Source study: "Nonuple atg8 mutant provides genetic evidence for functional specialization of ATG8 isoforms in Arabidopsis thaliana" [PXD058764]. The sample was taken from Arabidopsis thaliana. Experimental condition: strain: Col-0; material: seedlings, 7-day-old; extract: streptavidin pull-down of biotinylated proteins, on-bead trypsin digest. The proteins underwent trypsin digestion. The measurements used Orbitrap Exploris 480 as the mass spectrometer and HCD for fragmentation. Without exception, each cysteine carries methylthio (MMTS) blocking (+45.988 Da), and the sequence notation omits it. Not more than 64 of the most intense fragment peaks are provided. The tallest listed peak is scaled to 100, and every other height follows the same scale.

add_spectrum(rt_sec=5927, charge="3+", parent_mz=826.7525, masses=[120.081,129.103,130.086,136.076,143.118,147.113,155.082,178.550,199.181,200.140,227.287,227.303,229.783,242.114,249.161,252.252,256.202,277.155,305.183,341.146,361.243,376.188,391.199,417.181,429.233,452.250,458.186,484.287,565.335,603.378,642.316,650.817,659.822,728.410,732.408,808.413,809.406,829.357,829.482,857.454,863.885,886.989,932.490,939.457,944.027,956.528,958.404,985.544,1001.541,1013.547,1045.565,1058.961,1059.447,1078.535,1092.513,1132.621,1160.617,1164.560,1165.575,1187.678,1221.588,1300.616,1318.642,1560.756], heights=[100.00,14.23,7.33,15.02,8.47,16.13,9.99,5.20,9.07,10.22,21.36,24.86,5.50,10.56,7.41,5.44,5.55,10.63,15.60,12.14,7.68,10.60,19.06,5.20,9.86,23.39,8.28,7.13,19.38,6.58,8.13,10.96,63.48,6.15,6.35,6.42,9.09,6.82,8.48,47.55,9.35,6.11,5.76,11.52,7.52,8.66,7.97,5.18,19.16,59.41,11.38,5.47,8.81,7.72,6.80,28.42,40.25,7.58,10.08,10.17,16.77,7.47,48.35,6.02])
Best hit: LRVDIMEVGFPGSSEEELETIK
Confidence: firm, 99%
Molecular formula: C108H176N26O38S | Monoisotopic mass: 2477.2360 Da | Mass error: -0.1 ppm | Intensity explained: 59% | Bonds covered: 13 of 21 | Neutral mass: 2477.236 Da | Order not fixed by the main ion series: L1-D4, I5-M6, S13-E15, L18-E19, T20-I21
Fragment annotation:
| m/z | ion |
|---|---|
| 147.113 | y1 |
| 361.243 | y3 |
| 603.378 | y5 |
| 732.408 | y6 |
| 1164.560 | y10 |
| 1221.588 | y11 |
| 1318.642 | y12 |
| 659.822 | y12²⁺ |
| 484.287 | b4 |
| 728.410 | b6 |
| 857.454 | b7 |
| 429.233 | b7²⁺ |
| 956.528 | b8 |
| 1013.547 | b9 |
| 1160.617 | b10 |
| 809.406 | b15²⁺ |
| 129.103 | y1-H2O |
| 130.086 | y1-NH3 |
| 1300.616 | y12-H2O |
| 650.817 | y12-H2O²⁺ |
| 1132.621 | a10 |
| 155.082 | internal-PG |
| 242.114 | internal-PGS |
| 417.181 | internal-MEVG |
| 458.186 | internal-PGSSE |
| 120.081 | imm. F |